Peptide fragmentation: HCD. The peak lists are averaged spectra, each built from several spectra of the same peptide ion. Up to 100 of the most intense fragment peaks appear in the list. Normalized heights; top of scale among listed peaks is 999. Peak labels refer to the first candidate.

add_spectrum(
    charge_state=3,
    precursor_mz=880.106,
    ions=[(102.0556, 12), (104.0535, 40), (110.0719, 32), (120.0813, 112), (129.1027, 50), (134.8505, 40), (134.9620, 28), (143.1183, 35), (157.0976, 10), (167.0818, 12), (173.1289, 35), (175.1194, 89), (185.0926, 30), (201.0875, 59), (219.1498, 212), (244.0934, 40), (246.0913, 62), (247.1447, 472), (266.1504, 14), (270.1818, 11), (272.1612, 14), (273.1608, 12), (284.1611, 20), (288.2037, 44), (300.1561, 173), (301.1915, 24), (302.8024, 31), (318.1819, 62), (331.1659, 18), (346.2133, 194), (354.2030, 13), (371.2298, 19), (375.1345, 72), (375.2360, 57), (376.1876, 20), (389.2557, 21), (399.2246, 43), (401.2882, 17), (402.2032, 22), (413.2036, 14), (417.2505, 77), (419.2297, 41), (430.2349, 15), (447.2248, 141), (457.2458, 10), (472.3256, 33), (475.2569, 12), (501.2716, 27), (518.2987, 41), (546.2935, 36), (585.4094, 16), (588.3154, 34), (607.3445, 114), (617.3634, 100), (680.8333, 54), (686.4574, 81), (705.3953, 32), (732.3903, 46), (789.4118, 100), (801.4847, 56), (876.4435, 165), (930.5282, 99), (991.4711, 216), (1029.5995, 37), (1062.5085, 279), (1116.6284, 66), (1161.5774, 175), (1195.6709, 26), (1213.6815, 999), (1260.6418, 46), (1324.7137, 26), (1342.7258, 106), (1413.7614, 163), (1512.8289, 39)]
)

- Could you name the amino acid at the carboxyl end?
  Arginine, symbol R.

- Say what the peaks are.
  [(175.1194, "y1"), (288.2037, "y2"), (375.2360, "y3"), (617.3634, "y5"), (732.3903, "y6"), (789.4118, "y7"), (876.4435, "y8"), (991.4711, "y9"), (1062.5085, "y10"), (1161.5774, "y11"), (1260.6418, "y12"), (246.0913, "b2"), (375.1345, "b3"), (680.8333, "b12-H2O 2+"), (270.1818, "internal VVA"), (371.2298, "internal TVVA"), (399.2246, "internal LDGI"), (102.0556, "immonium E"), (104.0535, "immonium M"), (120.0813, "immonium F")]

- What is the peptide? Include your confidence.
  {"MNELDGIKQFTTVVADSGDIESIR": "secure"}

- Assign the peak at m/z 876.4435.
  Peak m/z 876.4435 -> y8: the last 8 residues (SGDIESIR), charge 1+.

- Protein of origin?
  Transaldolase A (talA, P0A867), residues 1 to 24.

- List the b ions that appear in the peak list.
  b2 and b3.

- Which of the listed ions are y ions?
  y1, y2, y3, y5, y6, y7, y8, y9, y10, y11 and y12.